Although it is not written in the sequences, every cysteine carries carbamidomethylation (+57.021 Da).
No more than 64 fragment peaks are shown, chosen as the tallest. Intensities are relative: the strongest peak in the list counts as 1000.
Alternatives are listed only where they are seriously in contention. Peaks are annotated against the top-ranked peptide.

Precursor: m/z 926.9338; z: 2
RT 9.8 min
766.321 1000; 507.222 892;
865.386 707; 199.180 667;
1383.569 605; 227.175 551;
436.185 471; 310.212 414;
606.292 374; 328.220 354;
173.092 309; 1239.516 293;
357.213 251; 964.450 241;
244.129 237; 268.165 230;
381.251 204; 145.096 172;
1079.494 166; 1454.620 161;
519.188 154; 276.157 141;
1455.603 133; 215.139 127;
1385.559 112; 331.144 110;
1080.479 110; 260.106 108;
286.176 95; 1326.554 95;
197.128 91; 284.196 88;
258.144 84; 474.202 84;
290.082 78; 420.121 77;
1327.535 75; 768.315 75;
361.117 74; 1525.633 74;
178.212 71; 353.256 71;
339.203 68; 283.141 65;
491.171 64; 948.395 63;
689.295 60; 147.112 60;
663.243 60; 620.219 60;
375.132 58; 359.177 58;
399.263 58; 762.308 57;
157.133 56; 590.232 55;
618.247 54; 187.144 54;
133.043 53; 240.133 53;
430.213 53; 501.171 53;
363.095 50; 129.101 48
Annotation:
147.112 y1
276.157 y2
436.185 y3
507.222 y4
606.292 y5
766.321 y6
865.386 y7
964.450 y8
1079.494 y9
1239.516 y10
1326.554 y11
1383.569 y12
1454.620 y13
1525.633 y14
227.175 b2
328.220 b3
399.263 b4
129.101 y1-H2O
258.144 y2-H2O
310.212 b3-H2O
381.251 b4-H2O
199.180 a2
145.096 internal-TA-CO
173.092 internal-TA
187.144 internal-LT-CO
197.128 internal-LT-H2O
215.139 internal-LT
244.129 internal-TAA
260.106 internal-VC
268.165 internal-LTA-H2O
286.176 internal-LTA
290.082 internal-CE
331.144 internal-CVA
357.213 internal-LTAA
359.177 internal-VVC
361.117 internal-ACE
363.095 internal-SCD
375.132 internal-CDV
430.213 internal-VCVA
474.202 internal-CDVV
491.171 internal-CVAC
133.043 Imm-C(cam)
Best hit: ILTAAGSCDVVCVACEK (firm, 99%)
PTMs: only the fixed ones
Elemental formula: C75H129N21O27S3
Theoretical neutral mass: 1851.8529 Da
Mass error: +0.1 ppm
Bonds covered: 15 of 16
Precursor neutral mass: 1851.853 Da
Order not shown by the fragments: none

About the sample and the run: The peptides result from digestion with trypsin. Spectra from Orbitrap Fusion Lumos.